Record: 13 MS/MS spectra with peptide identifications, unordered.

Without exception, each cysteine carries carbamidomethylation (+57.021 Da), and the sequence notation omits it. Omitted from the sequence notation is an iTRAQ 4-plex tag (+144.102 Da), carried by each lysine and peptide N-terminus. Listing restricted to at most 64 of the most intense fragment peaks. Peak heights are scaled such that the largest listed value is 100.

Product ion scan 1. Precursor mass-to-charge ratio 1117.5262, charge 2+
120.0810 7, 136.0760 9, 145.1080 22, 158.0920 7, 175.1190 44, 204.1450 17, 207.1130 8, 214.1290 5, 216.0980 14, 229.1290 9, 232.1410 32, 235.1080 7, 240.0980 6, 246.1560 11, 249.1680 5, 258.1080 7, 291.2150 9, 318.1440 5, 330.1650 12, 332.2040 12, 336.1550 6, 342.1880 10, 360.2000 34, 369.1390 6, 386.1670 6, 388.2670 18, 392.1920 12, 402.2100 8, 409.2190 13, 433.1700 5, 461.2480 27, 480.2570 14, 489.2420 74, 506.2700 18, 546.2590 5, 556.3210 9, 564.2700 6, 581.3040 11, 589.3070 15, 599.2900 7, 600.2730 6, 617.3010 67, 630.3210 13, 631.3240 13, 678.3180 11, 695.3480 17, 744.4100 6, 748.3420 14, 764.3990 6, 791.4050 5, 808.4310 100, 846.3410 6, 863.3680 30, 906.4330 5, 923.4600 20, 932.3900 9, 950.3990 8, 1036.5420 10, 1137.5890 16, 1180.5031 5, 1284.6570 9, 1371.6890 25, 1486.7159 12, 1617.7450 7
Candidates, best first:
1. SQEQMDSFTLDINTAYAR	secure, 99%
Elemental formula: C92[13C]3H148N25[15N]O34S; Protein's organism: Mus musculus; Precursor neutral mass: 2233.038 Da
Assignments: 120.0810: Imm-F, 136.0760: Imm-Y, 145.1080: cleaved tag, 158.0920: y1-NH3+, 175.1190: y1+, 204.1450: a1+, 207.1130: internal SF-CO, 216.0980: internal NT, 229.1290: y2-NH3+, 232.1410: b1+, 235.1080: internal SF, 240.0980: internal QE-H2O, 246.1560: y2+, 258.1080: internal QE, 318.1440: internal SFT-H2O, 330.1650: internal TLD, 332.2040: a2+, 336.1550: internal SFT, 342.1880: b2-H2O+, 360.2000: b2+, 386.1670: internal QEQ, 392.1920: y3-NH3+, 409.2190: y3+, 461.2480: a3+, 480.2570: y4+, 489.2420: b3+, 581.3040: y5+, 589.3070: a4+, 599.2900: b4-H2O+, 600.2730: b4-NH3+, 617.3010: b4+, 678.3180: y6-NH3+, 695.3480: y6+, 748.3420: b5+, 791.4050: y7-NH3+, 808.4310: y7+, 846.3410: b6-NH3+, 863.3680: b6+, 906.4330: y8-NH3+, 923.4600: y8+, 932.3900: b7-H2O+, 950.3990: b7+, 1036.5420: y9+, 1137.5890: y10+, 1180.5031: b9-H2O+, 1284.6570: y11+, 1371.6890: y12+, 1486.7159: y13+, 1617.7450: y14+

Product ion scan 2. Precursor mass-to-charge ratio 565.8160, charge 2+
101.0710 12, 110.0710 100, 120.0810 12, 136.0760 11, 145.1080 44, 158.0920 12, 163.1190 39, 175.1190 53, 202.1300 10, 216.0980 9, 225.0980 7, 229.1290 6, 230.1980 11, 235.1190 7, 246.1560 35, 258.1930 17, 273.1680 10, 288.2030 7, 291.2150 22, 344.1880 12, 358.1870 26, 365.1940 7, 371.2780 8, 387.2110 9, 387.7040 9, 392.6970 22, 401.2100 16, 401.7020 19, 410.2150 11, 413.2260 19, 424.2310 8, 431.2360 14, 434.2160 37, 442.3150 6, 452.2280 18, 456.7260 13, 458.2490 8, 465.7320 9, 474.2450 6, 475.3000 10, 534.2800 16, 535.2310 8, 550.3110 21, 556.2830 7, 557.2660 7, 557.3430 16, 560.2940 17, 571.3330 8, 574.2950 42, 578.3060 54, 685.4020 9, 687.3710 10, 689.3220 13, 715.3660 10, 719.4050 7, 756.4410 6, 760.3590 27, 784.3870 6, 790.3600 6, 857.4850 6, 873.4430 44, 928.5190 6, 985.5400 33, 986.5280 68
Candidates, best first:
1. LLADQAEAR	secure, 99%
Elemental formula: C45[13C]3H83N14[15N]O16; Protein's organism: Mus musculus; Precursor neutral mass: 1129.617 Da
Assignments: 101.0710: Imm-Q, 145.1080: cleaved tag, 158.0920: y1-NH3+, 175.1190: y1+, 229.1290: y2-NH3+, 230.1980: a1+, 246.1560: y2+, 258.1930: b1+, 371.2780: b2+, 442.3150: b3+, 556.2830: y5-H2O+, 557.2660: y5-NH3+, 557.3430: b4+, 574.2950: y5+, 685.4020: b5+, 689.3220: y6+, 756.4410: b6+, 760.3590: y7+, 873.4430: y8+

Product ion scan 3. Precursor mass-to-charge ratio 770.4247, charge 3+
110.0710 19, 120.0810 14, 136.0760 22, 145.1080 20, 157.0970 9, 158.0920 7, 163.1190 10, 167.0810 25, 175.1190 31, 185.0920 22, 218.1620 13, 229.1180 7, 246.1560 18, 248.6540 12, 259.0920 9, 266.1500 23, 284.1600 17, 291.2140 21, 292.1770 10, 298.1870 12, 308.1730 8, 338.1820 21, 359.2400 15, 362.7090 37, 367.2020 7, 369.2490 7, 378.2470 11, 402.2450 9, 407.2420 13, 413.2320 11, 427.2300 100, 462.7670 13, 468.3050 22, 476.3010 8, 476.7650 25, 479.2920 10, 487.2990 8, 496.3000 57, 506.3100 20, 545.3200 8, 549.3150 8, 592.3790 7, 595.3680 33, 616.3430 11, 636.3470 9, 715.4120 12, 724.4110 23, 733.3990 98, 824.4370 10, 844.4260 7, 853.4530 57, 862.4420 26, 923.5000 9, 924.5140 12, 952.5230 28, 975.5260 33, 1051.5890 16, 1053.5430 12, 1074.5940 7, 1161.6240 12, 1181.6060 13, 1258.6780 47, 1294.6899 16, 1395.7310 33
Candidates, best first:
1. TLHVEEVVPSVIEPSFGLGR	secure, 99%
Elemental formula: C102[13C]3H169N26[15N]O31; Protein's organism: Mus musculus; Precursor neutral mass: 2308.252 Da
Assignments: 110.0710: Imm-H, 120.0810: Imm-F, 145.1080: cleaved tag, 157.0970: internal PS-CO, 158.0920: y1-NH3+, 167.0810: internal PS-H2O, 175.1190: y1+, 185.0920: internal PS, 218.1620: a1+, 229.1180: internal VE, 246.1560: b1+, 248.6540: b3++, 259.0920: internal EE, 266.1500: internal VPS-H2O, 284.1600: internal VPS, 298.1870: b4++, 359.2400: b2+, 362.7090: b5++, 367.2020: y7++, 402.2450: y4+, 427.2300: b6++, 468.3050: a3+, 476.7650: b7++, 496.3000: b3+, 549.3150: y5+, 595.3680: b4+, 636.3470: y6+, 715.4120: b12-H2O++, 724.4110: b5+, 733.3990: y7+, 844.4260: y8-H2O+, 853.4530: b6+, 862.4420: y8+, 952.5230: b7+, 975.5260: y9+, 1051.5890: b8+, 1074.5940: y10+, 1161.6240: y11+, 1258.6780: y12+

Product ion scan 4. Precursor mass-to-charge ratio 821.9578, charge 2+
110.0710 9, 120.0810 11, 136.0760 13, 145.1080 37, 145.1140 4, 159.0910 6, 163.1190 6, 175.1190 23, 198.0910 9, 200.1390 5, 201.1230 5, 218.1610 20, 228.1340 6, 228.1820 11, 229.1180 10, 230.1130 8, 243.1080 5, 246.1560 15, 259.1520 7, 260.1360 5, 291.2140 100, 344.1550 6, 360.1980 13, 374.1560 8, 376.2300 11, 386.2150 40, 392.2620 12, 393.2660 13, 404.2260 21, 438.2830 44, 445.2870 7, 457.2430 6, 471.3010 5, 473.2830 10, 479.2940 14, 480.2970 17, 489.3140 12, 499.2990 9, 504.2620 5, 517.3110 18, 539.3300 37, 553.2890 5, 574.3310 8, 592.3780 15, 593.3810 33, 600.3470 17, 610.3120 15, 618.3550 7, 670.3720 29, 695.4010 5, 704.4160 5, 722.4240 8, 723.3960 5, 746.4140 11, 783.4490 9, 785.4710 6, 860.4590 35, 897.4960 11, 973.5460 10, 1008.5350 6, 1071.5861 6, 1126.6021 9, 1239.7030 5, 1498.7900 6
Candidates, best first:
1. TGTLTQNIMTFK	secure, 99%
Elemental formula: C67[13C]6H123N17[15N]2O21S; Precursor neutral mass: 1641.901 Da
Assignments: 120.0810: Imm-F, 145.1080: cleaved tag, 200.1390: internal NI-CO, 218.1610: a1+, 228.1340: internal NI, 230.1130: internal TQ, 243.1080: internal QN, 246.1560: b1+, 291.2140: y1+, 344.1550: internal TQN, 376.2300: a3+, 386.2150: b3-H2O+, 404.2260: b3+, 438.2830: y2+, 457.2430: internal LTQN, 489.3140: a4+, 499.2990: b4-H2O+, 517.3110: b4+, 539.3300: y3+, 600.3470: b5-H2O+, 618.3550: b5+, 670.3720: y4+, 746.4140: b6+, 783.4490: y5+, 860.4590: b7+, 897.4960: y6+, 973.5460: b8+, 1008.5350: y7-NH3+, 1126.6021: y8+

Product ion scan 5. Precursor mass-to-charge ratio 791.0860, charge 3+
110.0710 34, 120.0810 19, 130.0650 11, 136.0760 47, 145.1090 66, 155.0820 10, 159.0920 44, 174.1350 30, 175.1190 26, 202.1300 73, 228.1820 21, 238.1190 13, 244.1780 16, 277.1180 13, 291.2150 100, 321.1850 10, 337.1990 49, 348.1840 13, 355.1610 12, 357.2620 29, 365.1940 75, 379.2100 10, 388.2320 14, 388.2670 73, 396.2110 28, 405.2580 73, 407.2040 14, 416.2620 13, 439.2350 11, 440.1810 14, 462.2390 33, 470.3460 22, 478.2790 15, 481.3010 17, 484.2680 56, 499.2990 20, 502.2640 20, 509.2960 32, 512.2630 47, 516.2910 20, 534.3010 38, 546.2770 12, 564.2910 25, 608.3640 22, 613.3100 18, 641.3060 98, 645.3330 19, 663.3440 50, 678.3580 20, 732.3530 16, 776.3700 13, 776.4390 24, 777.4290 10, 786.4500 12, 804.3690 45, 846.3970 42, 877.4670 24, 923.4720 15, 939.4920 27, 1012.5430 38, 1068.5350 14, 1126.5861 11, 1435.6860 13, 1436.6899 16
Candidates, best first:
1. GHGIVGPDPGTLNPEQLEQLR	secure, 99%
Elemental formula: C100[13C]3H167N30[15N]O33; Protein's organism: Mus musculus; Precursor neutral mass: 2370.236 Da
Assignments: 110.0710: Imm-H, 145.1090: cleaved tag, 174.1350: a1+, 175.1190: y1+, 202.1300: b1+, 355.1610: internal PEQ, 396.2110: b3+, 416.2620: y3+, 439.2350: b8++, 481.3010: a4+, 509.2960: b4+, 608.3640: b5+, 678.3580: y19+++, 786.4500: y6+, 877.4670: b8+, 923.4720: y17-NH3++, 1012.5430: y8+, 1126.5861: y9+

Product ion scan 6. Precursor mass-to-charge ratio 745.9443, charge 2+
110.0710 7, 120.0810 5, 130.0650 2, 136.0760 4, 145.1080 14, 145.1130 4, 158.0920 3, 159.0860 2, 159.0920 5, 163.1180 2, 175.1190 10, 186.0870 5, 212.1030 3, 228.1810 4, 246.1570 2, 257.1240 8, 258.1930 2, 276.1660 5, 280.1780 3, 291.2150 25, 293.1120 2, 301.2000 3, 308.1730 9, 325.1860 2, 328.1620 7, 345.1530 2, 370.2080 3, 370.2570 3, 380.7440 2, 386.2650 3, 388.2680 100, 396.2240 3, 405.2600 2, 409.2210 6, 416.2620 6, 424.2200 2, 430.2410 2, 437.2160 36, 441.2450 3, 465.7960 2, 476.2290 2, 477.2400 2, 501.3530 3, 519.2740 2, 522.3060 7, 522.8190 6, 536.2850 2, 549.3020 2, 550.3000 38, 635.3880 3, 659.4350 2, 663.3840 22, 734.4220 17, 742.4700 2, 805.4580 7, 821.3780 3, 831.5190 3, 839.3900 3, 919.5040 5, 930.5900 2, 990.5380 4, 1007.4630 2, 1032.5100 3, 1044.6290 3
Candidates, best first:
1. YEILAANAIPK	secure, 99%
Elemental formula: C64[13C]6H115N15[15N]2O18; Protein's organism: Mus musculus; Precursor neutral mass: 1489.874 Da
Assignments: 136.0760: Imm-Y, 145.1080: cleaved tag, 158.0920: internal AN-CO, 186.0870: internal AN, 257.1240: internal AAN, 280.1780: a1+, 291.2150: y1+, 308.1730: b1+, 328.1620: internal AANA, 370.2080: internal LAAN, 370.2570: y2-H2O+, 388.2680: y2+, 396.2240: internal NAIP, 409.2210: a2+, 437.2160: b2+, 501.3530: y3+, 522.3060: a3+, 550.3000: b3+, 635.3880: a4+, 663.3840: b4+, 734.4220: b5+, 805.4580: b6+, 919.5040: b7+, 990.5380: b8+

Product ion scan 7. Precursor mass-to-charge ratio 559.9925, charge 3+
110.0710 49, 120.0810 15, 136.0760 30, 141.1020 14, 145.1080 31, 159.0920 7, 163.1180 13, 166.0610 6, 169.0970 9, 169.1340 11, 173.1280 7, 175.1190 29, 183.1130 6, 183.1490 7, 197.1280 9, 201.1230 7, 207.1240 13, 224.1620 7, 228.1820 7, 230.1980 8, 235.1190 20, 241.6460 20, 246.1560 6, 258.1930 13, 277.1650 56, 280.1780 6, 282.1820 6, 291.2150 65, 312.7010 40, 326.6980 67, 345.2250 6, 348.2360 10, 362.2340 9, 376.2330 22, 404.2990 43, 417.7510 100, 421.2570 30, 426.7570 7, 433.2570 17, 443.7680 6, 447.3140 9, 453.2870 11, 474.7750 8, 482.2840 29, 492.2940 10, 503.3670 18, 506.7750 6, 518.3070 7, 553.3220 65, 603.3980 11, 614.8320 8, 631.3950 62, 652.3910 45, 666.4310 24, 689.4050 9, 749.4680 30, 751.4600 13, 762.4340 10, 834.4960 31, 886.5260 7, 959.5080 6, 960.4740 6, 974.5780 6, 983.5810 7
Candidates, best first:
1. IYPLPHM(+15.99)YVIK	secure, 99%
Elemental formula: C76[13C]6H128N16[15N]2O17S; Protein's organism: Mus musculus; Precursor neutral mass: 1676.956 Da
Assignments: 110.0710: Imm-H, 136.0760: Imm-Y, 145.1080: cleaved tag, 230.1980: a1+, 258.1930: b1+, 291.2150: y1+, 404.2990: y2+, 421.2570: b2+, 433.2570: b6++, 503.3670: y3+, 506.7750: b7++, 518.3070: b3+, 603.3980: a4+, 631.3950: b4+, 666.4310: y4+, 749.4680: y5-CH4SO+, 886.5260: y6-CH4SO+, 983.5810: y7-CH4SO+

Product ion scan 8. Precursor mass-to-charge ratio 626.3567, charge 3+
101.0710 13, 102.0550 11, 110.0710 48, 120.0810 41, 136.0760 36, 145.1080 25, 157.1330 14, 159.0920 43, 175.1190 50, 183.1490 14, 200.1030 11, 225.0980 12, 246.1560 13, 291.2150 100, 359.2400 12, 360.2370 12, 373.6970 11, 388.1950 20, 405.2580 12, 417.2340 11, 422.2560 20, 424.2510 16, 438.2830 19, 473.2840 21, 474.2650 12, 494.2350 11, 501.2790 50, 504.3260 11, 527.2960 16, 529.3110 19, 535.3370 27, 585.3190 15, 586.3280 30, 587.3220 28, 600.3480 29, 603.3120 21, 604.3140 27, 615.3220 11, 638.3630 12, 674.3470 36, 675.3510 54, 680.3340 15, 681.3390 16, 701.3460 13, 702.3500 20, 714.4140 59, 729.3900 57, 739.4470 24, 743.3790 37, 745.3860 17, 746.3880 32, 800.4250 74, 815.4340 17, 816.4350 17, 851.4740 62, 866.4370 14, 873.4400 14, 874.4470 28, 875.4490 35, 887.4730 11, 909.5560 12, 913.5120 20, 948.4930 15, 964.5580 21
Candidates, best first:
1. ENIVEAIIHSPELIR	secure, 99%
Elemental formula: C81[13C]3H141N22[15N]O25; Protein's organism: Mus musculus; Precursor neutral mass: 1876.048 Da
Assignments: 102.0550: Imm-E, 110.0710: Imm-H, 145.1080: cleaved tag, 175.1190: y1+, 246.1560: a1+, 388.1950: b2+, 417.2340: y7-H2O++, 473.2840: a3+, 474.2650: y8-NH3++, 501.2790: b3+, 600.3480: b4+, 714.4140: y6+, 729.3900: b5+, 800.4250: b6+, 851.4740: y7+, 913.5120: b7+, 964.5580: y8+

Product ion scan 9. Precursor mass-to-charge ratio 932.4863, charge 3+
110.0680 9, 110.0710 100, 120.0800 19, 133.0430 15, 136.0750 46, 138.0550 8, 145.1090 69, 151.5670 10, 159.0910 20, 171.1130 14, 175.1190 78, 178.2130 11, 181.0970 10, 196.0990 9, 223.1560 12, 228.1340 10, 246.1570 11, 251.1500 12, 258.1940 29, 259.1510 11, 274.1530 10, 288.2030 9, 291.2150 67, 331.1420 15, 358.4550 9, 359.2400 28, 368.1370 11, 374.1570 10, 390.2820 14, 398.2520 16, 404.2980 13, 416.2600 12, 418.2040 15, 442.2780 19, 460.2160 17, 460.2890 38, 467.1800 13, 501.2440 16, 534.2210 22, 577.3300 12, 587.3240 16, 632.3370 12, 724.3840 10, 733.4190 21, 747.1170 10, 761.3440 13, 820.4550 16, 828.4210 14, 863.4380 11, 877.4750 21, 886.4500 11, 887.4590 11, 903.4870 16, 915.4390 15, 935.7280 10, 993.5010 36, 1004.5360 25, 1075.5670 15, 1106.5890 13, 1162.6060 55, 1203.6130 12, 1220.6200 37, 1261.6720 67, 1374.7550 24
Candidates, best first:
1. LTTPTYGDLNHLVSATM(+15.99)SGVTTSLR	probable, 90%
Elemental formula: C117[13C]3H199N32[15N]O41S; Protein's organism: Mus musculus; Precursor neutral mass: 2794.437 Da
Assignments: 110.0710: Imm-H, 136.0750: Imm-Y, 145.1090: cleaved tag, 175.1190: y1+, 258.1940: b1+, 288.2030: y2+, 359.2400: b2+, 442.2780: b3-H2O+, 460.2890: b3+, 534.2210: internal PTYGD, 577.3300: y5+, 733.4190: y7+, 820.4550: y8+, 903.4870: y9-CH4SO+, 993.5010: b8+, 1004.5360: y10-CH4SO+, 1075.5670: y11-CH4SO+, 1106.5890: b9+, 1162.6060: y12-CH4SO+, 1203.6130: b10-NH3+, 1220.6200: b10+, 1261.6720: y13-CH4SO+, 1374.7550: y14-CH4SO+

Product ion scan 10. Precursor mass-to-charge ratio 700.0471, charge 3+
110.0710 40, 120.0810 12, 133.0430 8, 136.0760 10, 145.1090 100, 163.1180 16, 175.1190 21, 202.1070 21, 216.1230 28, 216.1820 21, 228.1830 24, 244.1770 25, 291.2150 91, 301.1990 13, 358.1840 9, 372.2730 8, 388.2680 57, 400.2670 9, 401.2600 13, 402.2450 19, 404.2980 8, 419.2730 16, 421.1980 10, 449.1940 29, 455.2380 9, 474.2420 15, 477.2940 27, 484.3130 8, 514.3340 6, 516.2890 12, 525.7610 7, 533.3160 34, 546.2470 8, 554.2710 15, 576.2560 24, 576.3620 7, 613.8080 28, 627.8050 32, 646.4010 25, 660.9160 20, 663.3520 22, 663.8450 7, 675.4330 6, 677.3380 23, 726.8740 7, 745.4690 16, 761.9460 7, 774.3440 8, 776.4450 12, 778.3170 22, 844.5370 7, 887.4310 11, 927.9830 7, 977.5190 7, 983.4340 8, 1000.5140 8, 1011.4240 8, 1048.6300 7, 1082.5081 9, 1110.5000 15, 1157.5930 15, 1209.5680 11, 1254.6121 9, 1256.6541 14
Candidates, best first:
1. VCGDSDKGFVVINQK	secure, 99%
Elemental formula: C83[13C]9H152N23[15N]3O27S; Protein's organism: Mus musculus; Precursor neutral mass: 2097.119 Da
Assignments: 120.0810: Imm-F, 133.0430: Imm-C(cam), 145.1090: cleaved tag, 216.1820: a1+, 244.1770: b1+, 291.2150: y1+, 401.2600: y2-H2O+, 402.2450: y2-NH3+, 419.2730: y2+, 477.2940: internal KGF, 516.2890: y3-NH3+, 525.7610: b7++, 533.3160: y3+, 554.2710: b8++, 576.2560: b4+, 576.3620: internal KGFV, 627.8050: b9++, 646.4010: y4+, 660.9160: y9++, 677.3380: b10++, 726.8740: b11++, 745.4690: y5+, 761.9460: y11++, 778.3170: b6+, 844.5370: y6+, 927.9830: y14++, 1048.6300: y8+, 1254.6121: b9+

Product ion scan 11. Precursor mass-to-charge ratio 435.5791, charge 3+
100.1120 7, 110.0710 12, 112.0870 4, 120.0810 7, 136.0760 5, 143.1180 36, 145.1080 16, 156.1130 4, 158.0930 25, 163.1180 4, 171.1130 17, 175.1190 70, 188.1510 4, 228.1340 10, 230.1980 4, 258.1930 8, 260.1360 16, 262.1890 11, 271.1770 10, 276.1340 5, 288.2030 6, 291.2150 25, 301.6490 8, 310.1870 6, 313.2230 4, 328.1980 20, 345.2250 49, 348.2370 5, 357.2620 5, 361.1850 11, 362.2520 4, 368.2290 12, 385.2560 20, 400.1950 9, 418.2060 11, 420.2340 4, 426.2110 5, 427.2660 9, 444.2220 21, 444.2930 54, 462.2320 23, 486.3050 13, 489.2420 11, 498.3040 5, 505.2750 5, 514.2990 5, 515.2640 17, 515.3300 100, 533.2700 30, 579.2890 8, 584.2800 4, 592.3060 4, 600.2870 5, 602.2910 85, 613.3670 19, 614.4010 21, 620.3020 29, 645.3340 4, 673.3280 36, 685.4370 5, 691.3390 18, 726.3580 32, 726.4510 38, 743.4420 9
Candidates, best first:
1. DTTASAVAVGLR	secure, 99%
Elemental formula: C52[13C]3H97N16[15N]O19; Protein's organism: Mus musculus; Precursor neutral mass: 1303.715 Da
Assignments: 112.0870: Imm-R-NH3, 143.1180: internal AV-CO, 145.1080: cleaved tag, 158.0930: y1-NH3+, 171.1130: internal AV, 175.1190: y1+, 228.1340: internal AVG, 260.1360: b1+, 271.1770: y2-NH3+, 288.2030: y2+, 328.1980: y3-NH3+, 345.2250: y3+, 361.1850: b2+, 427.2660: y4-NH3+, 444.2220: b3-H2O+, 444.2930: y4+, 462.2320: b3+, 498.3040: y5-NH3+, 505.2750: a4+, 514.2990: y11-H2O++, 515.2640: b4-H2O+, 515.3300: y5+, 533.2700: b4+, 592.3060: a5+, 602.2910: b5-H2O+, 614.4010: y6+, 620.3020: b5+, 673.3280: b6-H2O+, 685.4370: y7+, 691.3390: b6+

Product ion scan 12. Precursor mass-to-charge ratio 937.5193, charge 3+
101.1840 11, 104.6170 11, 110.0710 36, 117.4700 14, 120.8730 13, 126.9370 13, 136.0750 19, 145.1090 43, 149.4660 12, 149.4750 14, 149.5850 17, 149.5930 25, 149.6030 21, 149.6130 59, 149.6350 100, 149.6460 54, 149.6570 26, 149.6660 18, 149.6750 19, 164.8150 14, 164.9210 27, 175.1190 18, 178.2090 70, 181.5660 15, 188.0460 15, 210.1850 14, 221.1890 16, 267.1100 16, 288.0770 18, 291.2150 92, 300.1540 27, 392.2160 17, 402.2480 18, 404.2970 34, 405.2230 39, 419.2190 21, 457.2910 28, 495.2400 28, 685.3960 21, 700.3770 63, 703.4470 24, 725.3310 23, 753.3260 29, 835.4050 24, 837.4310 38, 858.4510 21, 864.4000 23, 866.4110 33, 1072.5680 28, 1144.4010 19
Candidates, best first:
1. VAAAQDHVTGDGTTSNVLIIGELLK	probable, 90%
Elemental formula: C117[13C]6H208N32[15N]2O40; Protein's organism: Mus musculus; Precursor neutral mass: 2809.536 Da
Assignments: 110.0710: Imm-H, 145.1090: cleaved tag, 291.2150: y1+, 300.1540: internal IGE, 404.2970: y2+, 419.2190: b7++, 457.2910: b4+, 700.3770: b6+, 703.4470: y5+, 835.4050: b16++, 837.4310: b7+

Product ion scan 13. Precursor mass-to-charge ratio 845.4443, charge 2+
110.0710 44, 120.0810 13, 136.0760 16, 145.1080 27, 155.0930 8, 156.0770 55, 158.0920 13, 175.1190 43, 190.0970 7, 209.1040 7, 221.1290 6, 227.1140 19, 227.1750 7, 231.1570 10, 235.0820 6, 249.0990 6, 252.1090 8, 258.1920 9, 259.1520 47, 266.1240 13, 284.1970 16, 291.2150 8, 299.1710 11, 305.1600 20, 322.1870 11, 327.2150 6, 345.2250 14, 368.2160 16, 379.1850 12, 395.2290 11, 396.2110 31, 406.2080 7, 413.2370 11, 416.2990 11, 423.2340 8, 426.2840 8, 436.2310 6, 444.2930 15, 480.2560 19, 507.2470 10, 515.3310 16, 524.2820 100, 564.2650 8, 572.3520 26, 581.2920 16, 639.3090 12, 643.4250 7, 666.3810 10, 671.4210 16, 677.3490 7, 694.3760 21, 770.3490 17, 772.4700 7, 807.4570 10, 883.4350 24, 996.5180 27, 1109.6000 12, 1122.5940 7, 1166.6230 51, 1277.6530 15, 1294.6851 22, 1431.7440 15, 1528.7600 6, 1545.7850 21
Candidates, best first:
1. NHQGLLLMDTTFR	secure, 99%
Elemental formula: C71[13C]3H120N21[15N]O21S; Precursor neutral mass: 1688.874 Da
Assignments: 110.0710: Imm-H, 120.0810: Imm-F, 145.1080: cleaved tag, 158.0920: y1-NH3+, 175.1190: y1+, 227.1750: internal LL, 231.1570: a1+, 259.1520: b1+, 266.1240: internal HQ, 284.1970: internal GLL, 299.1710: internal QGL, 305.1600: y2-NH3+, 322.1870: y2+, 368.2160: a2+, 379.1850: b2-NH3+, 395.2290: b6-H2O++, 396.2110: b2+, 406.2080: y3-NH3+, 423.2340: y3+, 436.2310: internal HQGL, 507.2470: b3-NH3+, 524.2820: y4+, 564.2650: b4-NH3+, 581.2920: b4+, 639.3090: y5+, 666.3810: a5+, 677.3490: b5-NH3+, 694.3760: b5+, 770.3490: y6+, 807.4570: b6+, 883.4350: y7+, 996.5180: y8+, 1109.6000: y9+, 1277.6530: y11-NH3+, 1294.6851: y11+, 1431.7440: y12+

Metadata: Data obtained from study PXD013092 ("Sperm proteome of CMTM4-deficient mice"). Source organism: Mus musculus. The digesting enzyme was trypsin. Mass spectrometer: Q Exactive.